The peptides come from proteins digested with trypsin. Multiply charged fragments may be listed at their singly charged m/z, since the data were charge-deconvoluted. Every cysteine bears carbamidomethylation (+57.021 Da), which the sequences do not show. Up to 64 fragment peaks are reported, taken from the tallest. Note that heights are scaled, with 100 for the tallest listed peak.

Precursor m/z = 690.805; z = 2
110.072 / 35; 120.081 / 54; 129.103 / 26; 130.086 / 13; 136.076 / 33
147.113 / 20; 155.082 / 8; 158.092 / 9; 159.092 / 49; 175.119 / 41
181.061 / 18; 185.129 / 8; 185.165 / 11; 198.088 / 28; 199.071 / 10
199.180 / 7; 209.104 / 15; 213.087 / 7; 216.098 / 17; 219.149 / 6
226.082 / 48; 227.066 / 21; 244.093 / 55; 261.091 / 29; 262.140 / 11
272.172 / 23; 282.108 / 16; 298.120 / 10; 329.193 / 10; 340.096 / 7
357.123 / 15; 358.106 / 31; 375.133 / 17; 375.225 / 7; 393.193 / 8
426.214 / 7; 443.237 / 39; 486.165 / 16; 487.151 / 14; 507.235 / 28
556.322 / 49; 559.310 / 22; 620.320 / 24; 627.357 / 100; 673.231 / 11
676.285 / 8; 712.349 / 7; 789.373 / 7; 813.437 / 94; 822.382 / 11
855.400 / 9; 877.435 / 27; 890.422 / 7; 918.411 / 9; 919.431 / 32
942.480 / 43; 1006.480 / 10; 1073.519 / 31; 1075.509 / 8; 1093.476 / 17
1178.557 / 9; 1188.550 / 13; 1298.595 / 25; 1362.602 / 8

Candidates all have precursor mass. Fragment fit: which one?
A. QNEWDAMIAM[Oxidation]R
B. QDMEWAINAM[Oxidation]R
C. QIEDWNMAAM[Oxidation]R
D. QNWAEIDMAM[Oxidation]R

QDMEWAINAM[Oxidation]R, labeled B. b and y ions matched: 2 for A, 8 for B, 2 for C and 2 for D.

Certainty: 0.99
Identified fragments: {"158.09": "y1-NH3+", "159.09": "Imm-W", "175.12": "y1+", "216.10": "a2+", "226.08": "b2-H2O+", "227.07": "b2-NH3+", "244.09": "b2+", "329.19": "y3-CH4SO+", "357.12": "b3-H2O+", "358.11": "b3-NH3+", "375.13": "b3+", "393.19": "y3+", "443.24": "y4-CH4SO+", "486.17": "b4-H2O+", "487.15": "b4-NH3+", "507.24": "y4+", "556.32": "y5-CH4SO+", "620.32": "y5+", "627.36": "y6-CH4SO+", "673.23": "b5-NH3+", "813.44": "y7-CH4SO+", "877.44": "y7+", "942.48": "y8-CH4SO+", "1006.48": "y8+", "1073.52": "y9-CH4SO+", "1188.55": "y10-CH4SO+"}